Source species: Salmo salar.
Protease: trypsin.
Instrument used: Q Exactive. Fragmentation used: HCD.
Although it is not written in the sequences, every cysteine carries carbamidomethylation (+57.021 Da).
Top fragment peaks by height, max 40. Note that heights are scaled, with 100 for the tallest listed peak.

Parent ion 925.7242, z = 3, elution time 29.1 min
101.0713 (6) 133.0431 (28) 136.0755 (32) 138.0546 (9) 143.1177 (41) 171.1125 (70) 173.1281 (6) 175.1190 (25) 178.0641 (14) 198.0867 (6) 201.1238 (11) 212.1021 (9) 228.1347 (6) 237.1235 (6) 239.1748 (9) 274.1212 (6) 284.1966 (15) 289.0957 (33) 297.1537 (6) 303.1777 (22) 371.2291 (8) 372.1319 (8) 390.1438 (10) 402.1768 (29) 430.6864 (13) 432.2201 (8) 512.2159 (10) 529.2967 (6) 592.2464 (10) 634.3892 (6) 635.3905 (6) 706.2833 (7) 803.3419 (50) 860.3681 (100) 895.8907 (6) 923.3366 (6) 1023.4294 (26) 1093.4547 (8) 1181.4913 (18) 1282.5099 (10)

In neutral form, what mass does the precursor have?
Evaluating 3 × (m/z − 1.00728) gives 2774.151 Da.

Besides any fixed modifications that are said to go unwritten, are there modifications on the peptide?
No, nothing to report.

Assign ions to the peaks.
860.3681	y7+
171.1125	b2+
803.3419	y6+
143.1177	a2+
289.0957	internal CQ
136.0755	imm Y
402.1768	y6++
133.0431	imm C(cam)
1023.4294	y8+
175.1190	y1+
303.1777	y2+
1181.4913	y10+
284.1966	b3+
430.6864	y7++
201.1238	internal LS
390.1438	internal CQT
512.2159	y8++
592.2464	y4+
212.1021	internal PN
372.1319	internal PNC
371.2291	b4+
432.2201	y3+
706.2833	y5+
274.1212	internal CI
173.1281	internal LS-CO
529.2967	b6+
101.0713	imm Q

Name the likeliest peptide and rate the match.
AVLSGTDCQCICQTGTYGPNCEQR
Confidence in the match: 0.99